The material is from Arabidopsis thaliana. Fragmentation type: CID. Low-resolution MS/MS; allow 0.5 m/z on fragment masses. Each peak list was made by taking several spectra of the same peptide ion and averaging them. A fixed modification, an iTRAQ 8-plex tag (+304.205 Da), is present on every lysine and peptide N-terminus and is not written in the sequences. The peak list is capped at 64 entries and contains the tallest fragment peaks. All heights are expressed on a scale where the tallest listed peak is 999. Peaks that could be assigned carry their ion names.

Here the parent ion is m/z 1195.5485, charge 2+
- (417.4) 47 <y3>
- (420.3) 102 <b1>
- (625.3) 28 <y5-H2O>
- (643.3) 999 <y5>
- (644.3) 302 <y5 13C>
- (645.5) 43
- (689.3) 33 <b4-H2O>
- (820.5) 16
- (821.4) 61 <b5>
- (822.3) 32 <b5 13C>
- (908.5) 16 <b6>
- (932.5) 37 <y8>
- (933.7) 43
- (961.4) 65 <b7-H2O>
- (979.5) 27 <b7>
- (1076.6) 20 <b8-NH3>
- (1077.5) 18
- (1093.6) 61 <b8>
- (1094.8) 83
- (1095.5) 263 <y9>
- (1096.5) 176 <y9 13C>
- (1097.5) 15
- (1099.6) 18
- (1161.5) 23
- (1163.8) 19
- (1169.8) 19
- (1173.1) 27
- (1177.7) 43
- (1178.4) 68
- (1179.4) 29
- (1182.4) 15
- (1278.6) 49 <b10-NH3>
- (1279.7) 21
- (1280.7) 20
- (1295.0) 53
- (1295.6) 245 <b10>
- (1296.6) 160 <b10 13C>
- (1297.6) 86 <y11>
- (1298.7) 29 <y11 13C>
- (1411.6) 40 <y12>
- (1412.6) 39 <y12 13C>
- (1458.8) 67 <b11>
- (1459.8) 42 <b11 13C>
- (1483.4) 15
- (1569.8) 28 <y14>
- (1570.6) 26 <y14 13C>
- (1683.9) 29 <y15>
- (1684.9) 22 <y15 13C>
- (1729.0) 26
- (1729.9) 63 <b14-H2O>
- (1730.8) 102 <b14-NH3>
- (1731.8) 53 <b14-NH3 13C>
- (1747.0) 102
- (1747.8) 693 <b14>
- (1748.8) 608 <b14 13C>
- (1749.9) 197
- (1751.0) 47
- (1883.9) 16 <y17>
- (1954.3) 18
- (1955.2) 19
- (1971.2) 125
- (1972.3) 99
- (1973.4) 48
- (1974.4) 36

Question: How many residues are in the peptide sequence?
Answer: 19 amino acid residues.

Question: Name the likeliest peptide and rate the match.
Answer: DSSLNSANSDYSSDPELER (prob. 99%)

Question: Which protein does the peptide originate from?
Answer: Zinc finger protein VAR3, chloroplastic (VAR3, Q8S9K3), residues 339 to 357.

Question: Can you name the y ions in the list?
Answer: y3, y5, y8, y9, y11, y12, y14, y15 and y17.